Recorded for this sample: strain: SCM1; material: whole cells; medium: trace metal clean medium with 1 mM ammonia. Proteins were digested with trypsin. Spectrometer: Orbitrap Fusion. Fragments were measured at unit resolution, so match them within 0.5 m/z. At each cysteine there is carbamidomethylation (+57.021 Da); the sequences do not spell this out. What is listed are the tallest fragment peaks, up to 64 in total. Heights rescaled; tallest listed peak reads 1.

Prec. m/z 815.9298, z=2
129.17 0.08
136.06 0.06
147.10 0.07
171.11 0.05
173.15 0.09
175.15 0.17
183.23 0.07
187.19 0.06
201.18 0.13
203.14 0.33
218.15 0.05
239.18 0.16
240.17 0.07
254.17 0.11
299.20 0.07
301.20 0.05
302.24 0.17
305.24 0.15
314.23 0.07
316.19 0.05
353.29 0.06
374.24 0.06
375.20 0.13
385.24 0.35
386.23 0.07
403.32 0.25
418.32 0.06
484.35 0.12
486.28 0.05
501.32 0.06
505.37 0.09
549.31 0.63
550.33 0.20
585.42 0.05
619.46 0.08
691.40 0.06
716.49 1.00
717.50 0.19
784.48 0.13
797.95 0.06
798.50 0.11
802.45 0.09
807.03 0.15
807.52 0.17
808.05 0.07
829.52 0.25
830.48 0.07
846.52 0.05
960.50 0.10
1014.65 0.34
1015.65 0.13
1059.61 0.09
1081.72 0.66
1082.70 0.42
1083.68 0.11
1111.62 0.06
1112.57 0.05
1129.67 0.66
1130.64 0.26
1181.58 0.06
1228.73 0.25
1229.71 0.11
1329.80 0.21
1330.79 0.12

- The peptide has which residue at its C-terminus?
  Lysine, i.e. K.

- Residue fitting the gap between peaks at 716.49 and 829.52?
  gap=113.03; residue=leucine or isoleucine (L/I); residue mass=113.08

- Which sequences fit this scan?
  MAVTVDGQIPNSISAK
Estimated probability: 99%
Other possibilities: none found

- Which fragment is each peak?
  129.17: y1-H2O | 147.10: y1 | 175.15: a2 | 201.18: y2-NH3 | 203.14: b2 | 218.15: y2 | 302.24: b3 | 305.24: y3 | 375.20: a4 | 385.24: b4-H2O | 403.32: b4 | 418.32: y4 | 484.35: b5-H2O | 505.37: y5 | 619.46: y6 | 716.49: y7 | 717.50: y7 isotope | 784.48: b8-H2O | 802.45: b8 | 807.03: p-H2O++ | 829.52: y8 | 830.48: y8 isotope | 1014.65: y10 | 1015.65: y10 isotope | 1111.62: y11-H2O | 1129.67: y11 | 1130.64: y11 isotope | 1228.73: y12 | 1229.71: y12 isotope | 1329.80: y13 | 1330.79: y13 isotope

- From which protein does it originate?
  Thrombospondin (Nmar_1325, A9A2I2), residues 440 to 455.

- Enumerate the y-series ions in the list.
  y1, y2, y3, y4, y5, y6, y7, y8, y10, y11, y12 and y13.

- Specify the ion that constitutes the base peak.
  m/z 716.49 corresponds to y7, i.e. the last 7 residues (PNSISAK), charge 1+.